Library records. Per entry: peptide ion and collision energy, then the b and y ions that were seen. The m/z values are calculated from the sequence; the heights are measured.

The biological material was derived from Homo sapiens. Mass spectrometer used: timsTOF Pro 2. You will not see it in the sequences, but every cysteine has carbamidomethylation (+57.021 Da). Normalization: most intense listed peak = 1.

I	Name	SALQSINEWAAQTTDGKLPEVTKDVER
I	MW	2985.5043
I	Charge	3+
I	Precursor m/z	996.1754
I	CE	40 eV
| m/z | интенсивность | отнесение |
| :-: | :-: | :-: |
| 272.160 | 0.54 | b3 |
| 400.219 | 0.72 | b4 |
| 403.230 | 0.70 | y3 |
| 487.251 | 0.67 | b5 |
| 488.259 | 0.65 | y8^2 |
| 536.785 | 0.76 | y9^2 |
| 600.335 | 0.11 | b6 |
| 657.375 | 0.34 | y11^2 |
| 685.886 | 1.00 | y12^2 |
| 714.378 | 0.11 | b7 |
| 843.421 | 0.11 | b8 |
| 844.447 | 0.51 | y15^2 |
| 846.468 | 0.30 | y7 |
| 908.476 | 0.53 | y16^2 |
| 957.981 | 0.95 | b18^2 |
| 979.513 | 0.41 | y18^2 |
| 1072.553 | 0.44 | y19^2 |
| 1072.563 | 0.49 | y9 |
| 1100.537 | 0.16 | b10 |
| 1137.074 | 0.13 | y20^2 |
| 1185.647 | 0.11 | y10 |
| 1194.095 | 0.54 | y21^2 |
| 1250.638 | 0.53 | y22^2 |
| 1294.154 | 0.33 | y23^2 |
| 1358.183 | 0.31 | y24^2 |
| 1414.725 | 0.12 | y25^2 |

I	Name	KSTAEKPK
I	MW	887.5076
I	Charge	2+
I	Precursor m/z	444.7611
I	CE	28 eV
| m/z | интенсивность | отнесение |
| :-: | :-: | :-: |
| 244.166 | 1.00 | y2 |
| 372.261 | 0.42 | y3 |
| 501.303 | 0.34 | y4 |
| 517.262 | 0.08 | b5 |
| 572.340 | 0.61 | y5 |
| 645.357 | 0.20 | b6 |
| 760.420 | 0.08 | y7 |

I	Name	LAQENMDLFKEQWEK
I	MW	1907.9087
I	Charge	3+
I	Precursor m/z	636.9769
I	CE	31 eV
| m/z | интенсивность | отнесение |
| :-: | :-: | :-: |
| 462.235 | 0.23 | y3 |
| 497.753 | 0.46 | y7^2 |
| 590.293 | 0.18 | y4 |
| 677.329 | 0.21 | y10^2 |
| 719.336 | 0.79 | y5 |
| 734.350 | 0.45 | y11^2 |
| 798.872 | 0.75 | y12^2 |
| 847.431 | 1.00 | y6 |
| 898.420 | 0.80 | y14^2 |
| 994.499 | 0.52 | y7 |
| 1222.610 | 0.18 | y9 |
| 1467.694 | 0.68 | y11 |

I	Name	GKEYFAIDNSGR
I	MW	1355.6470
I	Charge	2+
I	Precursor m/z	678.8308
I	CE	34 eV
| m/z | интенсивность | отнесение |
| :-: | :-: | :-: |
| 315.166 | 0.76 | b3 |
| 433.215 | 1.00 | y4 |
| 478.230 | 0.66 | b4 |
| 548.242 | 0.69 | y5 |
| 625.298 | 0.38 | b5 |
| 661.326 | 0.80 | y6 |
| 696.335 | 0.56 | b6 |
| 732.363 | 0.25 | y7 |
| 809.419 | 0.67 | b7 |
| 879.432 | 0.25 | y8 |
| 924.446 | 0.65 | b8 |
| 1042.495 | 0.42 | y9 |
| 1171.538 | 0.27 | y10 |

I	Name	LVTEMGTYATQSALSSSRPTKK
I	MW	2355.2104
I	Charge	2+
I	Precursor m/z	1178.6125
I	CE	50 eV
| m/z | интенсивность | отнесение |
| :-: | :-: | :-: |
| 443.250 | 0.55 | b4 |
| 716.441 | 0.38 | y6 |
| 732.360 | 0.48 | b7 |
| 1390.765 | 1.00 | y13 |
| 1461.802 | 0.20 | y14 |

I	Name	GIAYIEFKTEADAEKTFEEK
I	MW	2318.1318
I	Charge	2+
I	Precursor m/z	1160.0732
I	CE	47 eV
| m/z | интенсивность | отнесение |
| :-: | :-: | :-: |
| 518.297 | 1.00 | b5 |
| 647.340 | 0.29 | b6 |
| 910.452 | 0.30 | y7 |
| 981.489 | 0.12 | y8 |
| 1096.516 | 0.66 | y9 |
| 1152.594 | 0.60 | b10 |
| 1167.553 | 0.48 | y10 |
| 1338.658 | 0.66 | b12 |

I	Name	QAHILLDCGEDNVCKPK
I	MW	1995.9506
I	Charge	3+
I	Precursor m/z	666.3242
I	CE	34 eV
| m/z | интенсивность | отнесение |
| :-: | :-: | :-: |
| 244.166 | 0.35 | y2 |
| 337.162 | 0.32 | b3 |
| 338.711 | 0.23 | b6^2 |
| 372.261 | 0.30 | y3 |
| 373.205 | 0.31 | y6^2 |
| 396.224 | 0.30 | b7^2 |
| 430.718 | 0.50 | y7^2 |
| 450.246 | 0.48 | b4 |
| 495.240 | 0.20 | y8^2 |
| 504.750 | 0.05 | b9^2 |
| 523.750 | 0.42 | y9^2 |
| 532.291 | 1.00 | y4 |
| 563.330 | 0.60 | b5 |
| 569.271 | 0.18 | b10^2 |
| 603.766 | 0.65 | y10^2 |
| 626.785 | 0.11 | b11^2 |
| 631.360 | 0.05 | y5 |
| 661.279 | 0.47 | y11^2 |
| 676.414 | 0.11 | b6 |
| 683.806 | 0.47 | b12^2 |
| 717.821 | 0.29 | y12^2 |
| 745.403 | 0.34 | y6 |
| 774.363 | 0.31 | y13^2 |
| 791.441 | 0.13 | b7 |
| 830.905 | 0.18 | y14^2 |
| 860.429 | 0.90 | y7 |
| 899.435 | 0.15 | y15^2 |
| 951.472 | 0.11 | b8 |
| 989.472 | 0.36 | y8 |
| 1008.493 | 0.34 | b9 |
| 1046.494 | 0.41 | y9 |
| 1137.536 | 0.21 | b10 |
| 1206.524 | 0.16 | y10 |
| 1366.606 | 0.12 | b12 |
| 1434.635 | 0.13 | y12 |
| 1465.674 | 0.30 | b13 |

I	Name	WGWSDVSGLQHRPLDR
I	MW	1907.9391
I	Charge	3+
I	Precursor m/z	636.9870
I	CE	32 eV
| m/z | интенсивность | отнесение |
| :-: | :-: | :-: |
| 244.108 | 0.12 | b2 |
| 397.225 | 0.43 | y6^2 |
| 430.187 | 0.21 | b3 |
| 461.254 | 0.35 | y7^2 |
| 500.283 | 0.26 | y4 |
| 517.219 | 0.38 | b4 |
| 546.307 | 0.38 | y9^2 |
| 589.823 | 0.32 | y10^2 |
| 632.246 | 0.43 | b5 |
| 639.357 | 0.22 | y11^2 |
| 696.871 | 0.18 | y12^2 |
| 731.315 | 0.48 | b6 |
| 740.387 | 1.00 | y13^2 |
| 793.443 | 0.29 | y6 |
| 833.426 | 0.41 | y14^2 |
| 861.937 | 0.56 | y15^2 |
| 867.921 | 0.40 | b15^2 |
| 1479.766 | 0.19 | y13 |

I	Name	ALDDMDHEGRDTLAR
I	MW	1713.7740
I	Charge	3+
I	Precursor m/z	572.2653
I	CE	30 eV
| m/z | интенсивность | отнесение |
| :-: | :-: | :-: |
| 366.212 | 0.53 | y6^2 |
| 394.722 | 0.32 | y7^2 |
| 459.244 | 0.43 | y8^2 |
| 460.288 | 0.19 | y4 |
| 527.773 | 0.82 | y9^2 |
| 575.315 | 0.21 | y5 |
| 585.286 | 0.07 | y10^2 |
| 650.807 | 0.25 | y11^2 |
| 708.320 | 0.63 | y12^2 |
| 765.834 | 1.00 | y13^2 |
| 788.437 | 0.19 | y7 |
| 822.376 | 0.07 | y14^2 |
| 927.351 | 0.31 | b8 |

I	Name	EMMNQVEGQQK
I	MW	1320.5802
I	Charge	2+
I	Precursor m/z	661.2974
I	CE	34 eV
| m/z | интенсивность | отнесение |
| :-: | :-: | :-: |
| 261.090 | 0.55 | b2 |
| 460.251 | 1.00 | y4 |
| 506.174 | 0.64 | b4 |
| 589.294 | 0.70 | y5 |
| 688.362 | 0.51 | y6 |
| 816.421 | 0.16 | y7 |
| 930.464 | 0.15 | y8 |
| 1061.504 | 0.27 | y9 |

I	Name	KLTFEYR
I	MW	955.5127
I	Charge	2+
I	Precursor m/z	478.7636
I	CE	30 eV
| m/z | интенсивность | отнесение |
| :-: | :-: | :-: |
| 242.186 | 0.05 | b2 |
| 338.182 | 0.30 | y2 |
| 467.225 | 0.29 | y3 |
| 614.293 | 0.22 | y4 |
| 715.341 | 1.00 | y5 |
| 828.425 | 0.19 | y6 |

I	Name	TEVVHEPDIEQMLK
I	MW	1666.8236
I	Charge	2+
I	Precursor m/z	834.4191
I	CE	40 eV
| m/z | интенсивность | отнесение |
| :-: | :-: | :-: |
| 260.197 | 0.34 | y2 |
| 330.166 | 1.00 | b3 |
| 429.234 | 0.11 | b4 |
| 566.293 | 0.12 | b5 |
| 695.336 | 0.27 | b6 |
| 761.423 | 0.52 | y6 |
| 792.389 | 0.27 | b7 |
| 907.416 | 0.39 | b8 |
| 973.502 | 0.10 | y8 |
| 1020.500 | 0.52 | b9 |
| 1102.545 | 0.76 | y9 |
| 1239.604 | 0.24 | y10 |

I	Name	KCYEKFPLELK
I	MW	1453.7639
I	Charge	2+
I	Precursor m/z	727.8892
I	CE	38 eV
| m/z | интенсивность | отнесение |
| :-: | :-: | :-: |
| 260.197 | 0.32 | y2 |
| 289.133 | 0.13 | b2 |
| 452.196 | 0.56 | b3 |
| 502.324 | 0.33 | y4 |
| 581.239 | 0.45 | b4 |
| 599.376 | 1.00 | y5 |
| 709.334 | 0.11 | b5 |
| 746.445 | 0.54 | y6 |
| 856.402 | 0.30 | b6 |
| 874.540 | 0.70 | y7 |
| 953.455 | 0.46 | b7 |
| 1003.582 | 0.89 | y8 |
| 1066.539 | 0.48 | b8 |
| 1166.646 | 0.44 | y9 |
| 1195.582 | 0.60 | b9 |
| 1308.666 | 0.43 | b10 |
| 1326.676 | 0.13 | y10 |